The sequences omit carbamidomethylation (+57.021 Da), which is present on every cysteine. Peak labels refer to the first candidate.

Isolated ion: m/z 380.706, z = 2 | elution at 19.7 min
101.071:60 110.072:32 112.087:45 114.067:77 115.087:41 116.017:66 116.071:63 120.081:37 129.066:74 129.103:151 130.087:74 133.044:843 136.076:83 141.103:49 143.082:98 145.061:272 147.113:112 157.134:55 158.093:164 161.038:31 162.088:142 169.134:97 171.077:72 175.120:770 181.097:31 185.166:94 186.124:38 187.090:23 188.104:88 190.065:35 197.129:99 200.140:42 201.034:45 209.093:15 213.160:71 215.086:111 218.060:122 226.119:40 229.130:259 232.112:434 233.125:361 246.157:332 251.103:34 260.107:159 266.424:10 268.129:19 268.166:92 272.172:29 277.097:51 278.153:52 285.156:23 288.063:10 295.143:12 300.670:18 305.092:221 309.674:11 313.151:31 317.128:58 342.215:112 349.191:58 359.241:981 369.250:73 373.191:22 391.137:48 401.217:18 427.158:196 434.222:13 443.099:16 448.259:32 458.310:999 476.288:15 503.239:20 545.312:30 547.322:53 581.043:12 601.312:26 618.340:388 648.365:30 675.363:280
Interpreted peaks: y1 +K at 147.113 | y2 +M at 278.153 | y3 +A at 349.191 | y4 +V at 448.259 | y5 +P at 545.312 | b3 +NTP at 313.151 | y1-H2O at 129.103 | y1-NH3 at 130.087 | b3-H2O at 295.143 | a2 at 188.104 | a3 at 285.156
Candidate: NTPVAMK (confidence 0.90)
Modifications: none | Theoretical neutral mass: 759.3949 Da | Intensity explained: 7% | Measured neutral mass: 759.397 Da | Order taken from the database: N1-T2
Looks chimeric with: SGCVIAR, 2+, precursor 381.70. Ions: b2 at 145.061 | y1 at 175.120 | y2 at 246.157 | b3 at 305.092 | y3 at 359.241 | y4 at 458.310 | y5 at 618.340 | y6 at 675.363

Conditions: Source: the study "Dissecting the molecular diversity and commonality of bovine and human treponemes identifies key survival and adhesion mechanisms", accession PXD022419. Sample details: material: cell pellet. The protein sample was treated with trypsin for digestion. Note that the instrument was Q Exactive.